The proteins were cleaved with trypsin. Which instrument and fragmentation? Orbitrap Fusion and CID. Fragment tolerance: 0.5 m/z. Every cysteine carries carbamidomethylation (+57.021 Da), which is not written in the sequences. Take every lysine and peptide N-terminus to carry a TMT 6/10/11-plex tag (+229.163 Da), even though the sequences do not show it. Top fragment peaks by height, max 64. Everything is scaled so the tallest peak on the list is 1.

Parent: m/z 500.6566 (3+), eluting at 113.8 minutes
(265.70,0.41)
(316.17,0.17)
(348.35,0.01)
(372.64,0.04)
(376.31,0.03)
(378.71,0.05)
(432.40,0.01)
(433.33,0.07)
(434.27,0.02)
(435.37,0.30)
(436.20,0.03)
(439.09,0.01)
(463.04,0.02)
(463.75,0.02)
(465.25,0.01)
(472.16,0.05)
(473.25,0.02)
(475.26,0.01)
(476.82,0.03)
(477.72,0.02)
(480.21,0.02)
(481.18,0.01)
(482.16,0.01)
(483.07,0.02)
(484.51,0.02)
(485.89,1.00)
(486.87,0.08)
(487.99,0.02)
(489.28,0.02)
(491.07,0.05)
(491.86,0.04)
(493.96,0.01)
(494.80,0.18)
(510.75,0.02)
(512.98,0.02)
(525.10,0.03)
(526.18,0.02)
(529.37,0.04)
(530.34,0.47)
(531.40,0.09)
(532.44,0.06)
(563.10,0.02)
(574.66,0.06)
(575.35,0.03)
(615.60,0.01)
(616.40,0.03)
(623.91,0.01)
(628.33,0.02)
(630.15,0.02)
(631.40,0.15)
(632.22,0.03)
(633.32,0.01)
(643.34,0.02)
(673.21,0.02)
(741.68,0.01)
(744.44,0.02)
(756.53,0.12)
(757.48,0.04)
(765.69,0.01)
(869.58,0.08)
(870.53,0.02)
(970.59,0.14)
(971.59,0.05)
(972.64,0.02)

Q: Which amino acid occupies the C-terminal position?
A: K, that is, lysine.

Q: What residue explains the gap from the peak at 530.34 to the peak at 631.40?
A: It works out to 101.06, which fits threonine (T) (residue mass 101.05).

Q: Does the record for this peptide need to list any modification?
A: Modifications to report: none.

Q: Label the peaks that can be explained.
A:
376.31	y1
433.33	y2
530.34	y3
265.70	y3^2
631.40	y4
316.17	y4^2
744.44	y5
643.34	b4
756.53	b5
378.71	b5^2
869.58	b6
435.37	b6^2
970.59	b7
485.89	b7^2
476.82	b7-H2O^2
494.80	p-H2O^3
434.27	y2 13C
531.40	y3 13C
632.22	y4 13C
757.48	b5 13C
870.53	b6 13C
971.59	b7 13C

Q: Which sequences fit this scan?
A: VTNVLITPGK, probability 0.99

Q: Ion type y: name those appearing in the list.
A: y1, y2, y3, y4 and y5.

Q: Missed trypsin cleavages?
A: No.

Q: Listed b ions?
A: b4, b5, b6 and b7.